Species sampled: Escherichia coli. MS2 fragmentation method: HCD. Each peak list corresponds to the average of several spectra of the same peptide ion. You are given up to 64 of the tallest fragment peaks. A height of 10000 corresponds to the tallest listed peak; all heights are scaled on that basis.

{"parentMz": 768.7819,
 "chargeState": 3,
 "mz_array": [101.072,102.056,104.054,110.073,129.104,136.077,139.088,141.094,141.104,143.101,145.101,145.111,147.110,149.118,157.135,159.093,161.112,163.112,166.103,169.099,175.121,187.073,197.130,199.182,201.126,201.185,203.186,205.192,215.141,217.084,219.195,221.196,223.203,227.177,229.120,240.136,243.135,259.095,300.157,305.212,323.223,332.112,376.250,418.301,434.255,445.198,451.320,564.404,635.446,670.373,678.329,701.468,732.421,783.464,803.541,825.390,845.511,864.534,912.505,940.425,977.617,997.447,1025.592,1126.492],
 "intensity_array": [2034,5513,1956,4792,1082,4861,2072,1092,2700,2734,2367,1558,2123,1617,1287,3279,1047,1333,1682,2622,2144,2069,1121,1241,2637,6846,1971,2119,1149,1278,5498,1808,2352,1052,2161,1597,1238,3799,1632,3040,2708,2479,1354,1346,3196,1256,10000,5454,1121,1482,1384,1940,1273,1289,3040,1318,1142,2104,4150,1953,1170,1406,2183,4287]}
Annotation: 451.320 (y1 +K[+304.2054]), 564.404 (y2 +L), 635.446 (y3 +A), 803.541 (y5 +PA), 670.373 (b3 +[+304.2054]-TTY), 783.464 (b4 +L), 912.505 (b5 +E), 1025.592 (b6 +L), 240.136 (int PAA), 102.056 (E immonium), 136.077 (Y immonium), 305.212 (cleaved tag)
Rank 1: [+304.2054]-TTYLELLSEFPAALK[+304.2054] (prob. 99%)
Chemical formula: C94[13C]14H174N22[15N]2O30
Explained intensity: 28%
Cleavages seen: 8 of 14
Taxon: Escherichia coli